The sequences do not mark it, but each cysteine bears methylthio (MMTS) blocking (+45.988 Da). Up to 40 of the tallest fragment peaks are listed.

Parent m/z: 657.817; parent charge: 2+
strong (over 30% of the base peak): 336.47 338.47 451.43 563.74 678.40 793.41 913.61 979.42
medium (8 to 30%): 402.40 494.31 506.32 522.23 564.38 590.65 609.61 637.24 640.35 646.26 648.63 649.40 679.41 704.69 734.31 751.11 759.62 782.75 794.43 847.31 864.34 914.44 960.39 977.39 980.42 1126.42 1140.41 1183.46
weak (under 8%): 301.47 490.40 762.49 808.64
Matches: {"MGFWDNILYR": "very strong"}
Elemental formula: C62H87N15O15S
Order not fixed by the main ion series: none
Interpreted peaks: y3 at 451.43, y4 at 564.38, y5 at 678.40, y6 at 793.41, y7 at 979.42, y7^2 at 490.40, y8^2 at 563.74, y9 at 1183.46, b4 at 522.23, b5 at 637.24, b7 at 864.34, b8 at 977.39, b9 at 1140.41, b6-17 at 734.31, b7-17 at 847.31, b8-17 at 960.39, a4 at 494.31, parent-18^2 at 648.63, y5 iso1 at 679.41, y6 iso1 at 794.43, y7 iso1 at 980.42

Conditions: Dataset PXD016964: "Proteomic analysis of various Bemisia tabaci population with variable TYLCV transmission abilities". Taxonomy: Bemisia tabaci. The sample: material: whole adult insects; medium: cotton seedlings. The digest was prepared with trypsin. Instrument for these spectra: LTQ Orbitrap Velos. Fragment masses are of low resolution, good to about 0.5 m/z.